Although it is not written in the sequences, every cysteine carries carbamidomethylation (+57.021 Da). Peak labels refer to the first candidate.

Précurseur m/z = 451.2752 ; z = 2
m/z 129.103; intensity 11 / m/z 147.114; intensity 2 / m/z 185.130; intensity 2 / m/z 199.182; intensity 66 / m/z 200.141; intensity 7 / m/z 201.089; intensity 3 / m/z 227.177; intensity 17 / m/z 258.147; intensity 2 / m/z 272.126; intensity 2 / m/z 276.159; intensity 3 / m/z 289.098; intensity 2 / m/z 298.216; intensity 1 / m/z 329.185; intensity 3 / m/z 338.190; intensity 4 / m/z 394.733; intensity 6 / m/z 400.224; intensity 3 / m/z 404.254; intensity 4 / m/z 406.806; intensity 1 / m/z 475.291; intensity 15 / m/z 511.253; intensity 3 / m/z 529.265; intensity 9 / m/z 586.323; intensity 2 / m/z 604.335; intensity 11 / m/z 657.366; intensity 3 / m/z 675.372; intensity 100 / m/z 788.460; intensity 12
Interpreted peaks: {"y1 +K": 147.114, "y2 +E": 276.159, "y3 +K": 404.254, "y4 +A": 475.291, "y5 +E": 604.335, "y6 +A": 675.372, "y6²⁺": 338.190, "y7 +I": 788.460, "y7²⁺": 394.733, "b2 +LI": 227.177, "b3 +A": 298.216, "y1-H2O": 129.103, "y2-H2O": 258.147, "y5-H2O": 586.323, "y6-H2O": 657.366, "y6-H2O²⁺": 329.185, "a2": 199.182, "internal IA": 185.130, "internal AK": 200.141, "internal AE": 201.089, "internal AEA": 272.126, "internal AEAK": 400.224}
Potential peptides: {"LIAEAKEK": "almost certain"}
Formula: C40H72N10O13; Monoisotopic mass: 900.5280 Da; Precursor mass error: +8.7 ppm; Explained intensity: 95%; Cleavages seen: 7 of 7; Species: Homo sapiens; Neutral mass: 900.536 Da

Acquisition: organism=Homo sapiens. Proteins were subjected to digestion with trypsin. Note that fragmentation was by HCD.